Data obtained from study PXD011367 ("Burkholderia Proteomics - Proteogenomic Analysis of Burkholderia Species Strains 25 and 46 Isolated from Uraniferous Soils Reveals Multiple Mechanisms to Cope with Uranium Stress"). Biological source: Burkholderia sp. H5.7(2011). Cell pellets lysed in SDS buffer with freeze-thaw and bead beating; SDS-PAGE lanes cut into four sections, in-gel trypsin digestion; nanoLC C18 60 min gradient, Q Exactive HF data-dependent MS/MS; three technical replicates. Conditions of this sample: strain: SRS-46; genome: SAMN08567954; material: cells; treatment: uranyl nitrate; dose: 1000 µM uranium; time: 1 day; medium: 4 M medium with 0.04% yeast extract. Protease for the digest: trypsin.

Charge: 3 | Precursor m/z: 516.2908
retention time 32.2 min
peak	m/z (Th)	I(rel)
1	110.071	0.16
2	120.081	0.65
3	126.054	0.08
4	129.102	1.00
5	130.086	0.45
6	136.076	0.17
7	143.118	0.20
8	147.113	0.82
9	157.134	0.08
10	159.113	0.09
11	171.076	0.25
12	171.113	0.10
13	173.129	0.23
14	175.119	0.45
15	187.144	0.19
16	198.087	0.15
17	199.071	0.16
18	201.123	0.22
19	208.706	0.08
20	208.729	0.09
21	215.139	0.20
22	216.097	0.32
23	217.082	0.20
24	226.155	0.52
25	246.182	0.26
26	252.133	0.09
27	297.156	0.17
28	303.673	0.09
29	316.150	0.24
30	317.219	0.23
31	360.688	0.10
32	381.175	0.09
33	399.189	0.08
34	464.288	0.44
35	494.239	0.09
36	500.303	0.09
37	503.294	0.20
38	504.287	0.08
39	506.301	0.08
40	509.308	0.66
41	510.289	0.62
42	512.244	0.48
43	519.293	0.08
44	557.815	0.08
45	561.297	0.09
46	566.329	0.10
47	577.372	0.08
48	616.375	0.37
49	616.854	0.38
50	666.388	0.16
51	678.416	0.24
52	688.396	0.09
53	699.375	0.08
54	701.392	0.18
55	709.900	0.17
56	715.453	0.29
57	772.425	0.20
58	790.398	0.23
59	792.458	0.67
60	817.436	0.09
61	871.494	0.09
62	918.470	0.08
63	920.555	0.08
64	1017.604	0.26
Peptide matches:
#1 QSVTNPKNTLFAVK | 0.99
Mods: none
Theoretical neutral mass: 1545.8515 Da
Explained intensity: 71%
Bonds covered: 13 of 13
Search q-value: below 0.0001
Neutral mass: 1545.851 Da
Interpreted peaks:
120.081	Imm-F
129.102	y1-H2O
130.086	y1-NH3
143.118	internal-AV-CO
147.113	y1
159.113	y3 2+
171.113	internal-AV
173.129	internal-VT-CO
187.144	internal-TL-CO
198.087	b2-H2O
199.071	b2-NH3
201.123	internal-VT
215.139	internal-TL
216.097	b2
226.155	internal-PK
246.182	y2
297.156	b3-H2O
317.219	y3
399.189	b4-NH3
464.288	y4
500.303	y9-H2O 2+
509.308	y9 2+
510.289	prec-H2O 3+
512.244	b5-H2O
557.815	y10-NH3 2+
566.329	y10 2+
577.372	y5
616.854	y11 2+
666.388	y12 2+
678.416	y6
701.392	y13-NH3 2+
709.900	y13 2+
792.458	y7
920.555	y8
1017.604	y9